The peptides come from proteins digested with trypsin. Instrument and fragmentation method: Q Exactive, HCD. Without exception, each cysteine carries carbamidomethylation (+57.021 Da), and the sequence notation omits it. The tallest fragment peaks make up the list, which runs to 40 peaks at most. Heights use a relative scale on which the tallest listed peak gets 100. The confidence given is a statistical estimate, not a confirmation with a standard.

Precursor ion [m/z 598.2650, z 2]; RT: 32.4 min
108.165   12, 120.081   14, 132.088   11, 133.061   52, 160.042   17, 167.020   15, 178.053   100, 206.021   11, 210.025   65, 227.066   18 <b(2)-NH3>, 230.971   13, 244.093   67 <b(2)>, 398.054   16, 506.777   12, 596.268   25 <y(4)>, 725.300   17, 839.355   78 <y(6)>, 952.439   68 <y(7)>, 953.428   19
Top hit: DQINEEEYR (confident, 99%)
Modified residues: none | Chemical formula: C49H74N14O21 | Calculated mass: 1194.5153 Da | Share of listed intensity explained: 41%